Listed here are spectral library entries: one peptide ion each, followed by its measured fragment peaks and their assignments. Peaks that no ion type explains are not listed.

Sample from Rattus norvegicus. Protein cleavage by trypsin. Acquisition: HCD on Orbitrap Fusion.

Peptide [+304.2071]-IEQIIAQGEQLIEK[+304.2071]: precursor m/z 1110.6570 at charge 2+
258.11|7 (internal-EQ);305.21|45 (intact tag);390.30|24 (a1);418.30|50 (b1);451.32|100 (y1);547.34|37 (b2);580.36|41 (y2);647.40|10 (a3);675.40|59 (b3);693.45|22 (y3);
760.49|14 (a4);788.48|54 (b4);806.53|17 (y4);901.57|36 (b5);917.56|7 (y5-NH3);972.61|12 (b6);1100.66|11 (b7);1120.65|14 (y7);1286.72|9 (b9);1319.75|13 (y9)
Confidence: 99%

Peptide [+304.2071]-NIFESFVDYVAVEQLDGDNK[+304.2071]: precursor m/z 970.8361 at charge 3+
120.08|100 (imm F);136.08|85 (imm Y);143.12|11 (internal-VA-CO);171.11|11 (internal-VA);207.11|12 (internal-SF-CO);229.12|8 (internal-VE);235.11|10 (internal-SF);240.10|19 (internal-EQ-H2O);251.10|12 (internal-DY-CO);258.11|11 (internal-EQ);
279.10|14 (internal-DY);305.21|33 (intact tag);334.18|8 (internal-SFV);357.18|10 (internal-VEQ);362.17|24 (internal-FVD);378.17|13 (internal-VDY);419.26|25 (b1);449.20|26 (internal-SFVD);451.32|64 (y1);504.35|9 (a2);
532.34|65 (b2);565.36|61 (y2);663.36|8 (y3-NH3);679.41|56 (b3);737.41|50 (y4);808.45|65 (b4);852.44|54 (y5);877.47|59 (b5-H2O);895.48|60 (b5);965.52|21 (y6);
1014.56|9 (a6);1024.54|12 (b6-H2O);1042.55|32 (b6);1093.58|8 (y7);1141.62|18 (b7);1222.62|9 (y8);1223.63|10 (y8 M+1);1256.65|51 (b8);1257.65|60 (b8 M+1);1392.73|8 (y10);
1419.71|8 (b9)
Confidence: 99%

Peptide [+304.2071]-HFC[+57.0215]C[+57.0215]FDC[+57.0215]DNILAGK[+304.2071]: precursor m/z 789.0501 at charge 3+
120.08|13 (imm F);276.06|18 (internal-DC[+57.0215]);280.11|8 (internal-FC[+57.0215]-CO);295.17|5 (b2²⁺);305.21|17 (intact tag);308.11|9 (internal-FC[+57.0215]);321.07|8 (internal-C[+57.0215]C[+57.0215]);375.19|29 (b3²⁺);390.11|15 (internal-C[+57.0215]DN);414.28|21 (a1);
423.13|13 (internal-C[+57.0215]FD);442.27|69 (b1);451.32|23 (y1);455.20|34 (b4²⁺);468.14|6 (internal-FC[+57.0215]C[+57.0215]);505.13|5 (internal-DC[+57.0215]DN);508.34|87 (y2);528.74|11 (b5²⁺);561.35|12 (a2);579.38|100 (y3);
583.16|9 (internal-C[+57.0215]C[+57.0215]FD);586.25|77 (b6²⁺);589.34|39 (b2);666.27|9 (b7²⁺);692.46|67 (y4);714.78|7 (b8-H2O²⁺);721.38|8 (a3);723.78|53 (b8²⁺);749.37|27 (b3);772.29|8 (b9-NH3²⁺);
780.80|34 (b9²⁺);881.41|6 (a4);909.40|14 (b4);1028.48|6 (a5);1056.47|9 (b5);1171.50|18 (b6)
Confidence: 99%

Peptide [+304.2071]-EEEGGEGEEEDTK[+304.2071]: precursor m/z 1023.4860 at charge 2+
305.21|39 (intact tag);406.26|16 (a1);434.26|61 (b1);451.32|55 (y1);535.31|6 (a2);552.37|100 (y2);563.30|34 (b2);664.35|15 (a3);667.39|25 (y3);692.34|38 (b3);
749.36|14 (b4);796.44|14 (y4);806.38|18 (b5);907.43|7 (a6);925.48|17 (y5);935.43|24 (b6);992.45|6 (b7);1014.98|31 (parent-NH3²⁺);1054.52|5 (y6);1111.54|15 (y7);
1112.54|16 (y7 M+1);1121.49|12 (b8);1122.49|14 (b8 M+1);1250.53|9 (b9);1251.54|12 (b9 M+1);1297.61|5 (y9);1298.61|5 (y9 M+1);1354.63|7 (y10);1379.58|6 (b10);1494.60|12 (b11)
Confidence: 99%

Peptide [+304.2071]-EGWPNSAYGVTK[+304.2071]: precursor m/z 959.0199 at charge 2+
212.10|8 (internal-PN);281.12|4 (internal-PNS-H2O);299.13|9 (internal-PNS);305.21|22 (intact tag);370.17|7 (internal-PNSA);406.26|15 (a1);434.26|53 (b1);451.32|48 (y1);491.28|68 (b2);533.23|5 (internal-PNSAY);
552.37|67 (y2);590.26|3 (internal-PNSAYG);649.36|100 (a3);651.44|14 (y3);677.36|97 (b3);708.46|43 (y4);871.52|28 (y5);888.45|10 (b5);942.56|13 (y6);947.49|4 (a6);
950.51|3 (parent-NH3²⁺);975.48|12 (b6);1018.53|6 (a7);1028.51|5 (b7-H2O);1029.59|12 (y7);1046.52|13 (b7);1143.63|5 (y8);1181.59|3 (a8);1209.58|10 (b8);1222.67|5 (y9-H2O);
1240.68|45 (y9);1266.61|11 (b9);1337.68|3 (a10);1365.67|7 (b10);1466.72|3 (b11);1483.78|3 (y11)
Confidence: 99%

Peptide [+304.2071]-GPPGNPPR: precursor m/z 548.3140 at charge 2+
158.09|9 (y1-NH3);175.12|68 (y1);255.14|30 (y2-NH3);272.17|11 (y2);305.21|24 (intact tag);352.20|100 (y3-NH3);362.24|54 (b1);366.18|32 (internal-PPGN);369.22|66 (y3);459.29|8 (b2);
466.24|15 (y4-NH3);613.36|23 (b4);637.34|12 (y6);699.41|12 (a5);717.37|17 (y7-NH3);727.41|63 (b5);734.39|30 (y7)
Confidence: 99%